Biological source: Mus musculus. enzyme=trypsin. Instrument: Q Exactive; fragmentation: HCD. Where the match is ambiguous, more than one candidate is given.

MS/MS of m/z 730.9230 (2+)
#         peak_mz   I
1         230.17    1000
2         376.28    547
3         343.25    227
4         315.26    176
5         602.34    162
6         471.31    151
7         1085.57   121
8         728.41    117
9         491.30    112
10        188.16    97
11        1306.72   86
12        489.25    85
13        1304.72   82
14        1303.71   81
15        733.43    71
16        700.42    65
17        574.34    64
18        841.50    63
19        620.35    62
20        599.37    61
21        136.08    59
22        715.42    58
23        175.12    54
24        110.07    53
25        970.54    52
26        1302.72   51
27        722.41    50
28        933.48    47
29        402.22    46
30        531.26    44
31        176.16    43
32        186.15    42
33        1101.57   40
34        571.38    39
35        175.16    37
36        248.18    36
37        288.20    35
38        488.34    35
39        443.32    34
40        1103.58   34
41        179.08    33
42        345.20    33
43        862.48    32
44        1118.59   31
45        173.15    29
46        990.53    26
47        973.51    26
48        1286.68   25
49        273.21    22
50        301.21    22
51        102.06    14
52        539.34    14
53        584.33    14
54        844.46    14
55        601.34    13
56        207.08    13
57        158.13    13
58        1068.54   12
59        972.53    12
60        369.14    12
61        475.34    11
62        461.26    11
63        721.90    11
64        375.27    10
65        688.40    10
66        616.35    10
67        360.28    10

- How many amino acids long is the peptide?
  8 residues long.

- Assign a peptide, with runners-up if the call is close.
  [TMT6plex]-LQQELEDK[TMT6plex] (confidence 0.99)

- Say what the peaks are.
  230.17,intact tag
376.28,y1
343.25,b1
315.26,a1
602.34,y3-H2O
471.31,b2
1085.57,b7
728.41,b4
491.30,y2
733.43,y4
700.42,a4
841.50,b5
620.35,y3
599.37,b3
715.42,y4-H2O
970.54,b6
722.41,parent-NH3^2
1101.57,y7-NH3
571.38,a3
443.32,a2
862.48,y5
1118.59,y7
990.53,y6
973.51,y6-NH3
102.06,Imm-E
844.46,y5-H2O
1068.54,b7-NH3
972.53,y6-H2O